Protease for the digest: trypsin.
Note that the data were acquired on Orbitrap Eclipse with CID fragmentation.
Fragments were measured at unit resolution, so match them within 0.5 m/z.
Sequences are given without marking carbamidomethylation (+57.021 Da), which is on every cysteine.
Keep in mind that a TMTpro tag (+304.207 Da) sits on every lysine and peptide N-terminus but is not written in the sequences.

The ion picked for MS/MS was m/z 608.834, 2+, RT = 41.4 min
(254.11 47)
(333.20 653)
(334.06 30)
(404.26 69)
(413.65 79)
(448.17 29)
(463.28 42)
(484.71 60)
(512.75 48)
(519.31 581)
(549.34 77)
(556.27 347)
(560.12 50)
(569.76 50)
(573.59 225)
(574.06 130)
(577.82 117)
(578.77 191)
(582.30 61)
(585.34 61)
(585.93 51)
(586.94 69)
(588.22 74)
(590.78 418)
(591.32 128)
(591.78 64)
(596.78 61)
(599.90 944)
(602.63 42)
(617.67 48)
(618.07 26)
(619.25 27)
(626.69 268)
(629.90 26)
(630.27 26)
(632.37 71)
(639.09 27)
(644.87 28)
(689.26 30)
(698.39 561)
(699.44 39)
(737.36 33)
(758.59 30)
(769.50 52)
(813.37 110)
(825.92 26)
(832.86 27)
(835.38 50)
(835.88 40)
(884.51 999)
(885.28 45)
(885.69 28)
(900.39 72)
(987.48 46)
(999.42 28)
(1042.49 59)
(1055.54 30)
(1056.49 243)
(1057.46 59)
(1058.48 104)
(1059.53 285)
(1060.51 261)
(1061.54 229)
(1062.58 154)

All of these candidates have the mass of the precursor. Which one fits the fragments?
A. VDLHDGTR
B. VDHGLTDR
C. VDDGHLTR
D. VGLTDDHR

Choice A (VDLHDGTR). Totals of matched b and y ions: 11 for A, 6 for B, 5 for C and 4 for D.

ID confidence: very strong
Labelled peaks:
b5: 884.51
precursor-H2O^2: 599.90
y3: 333.20
b2: 519.31
y6: 698.39
y7: 813.37
b3: 632.37
b1: 404.26
y5: 585.34
b7: 1042.49
b4: 769.50
y6 13C: 699.44
y4: 448.17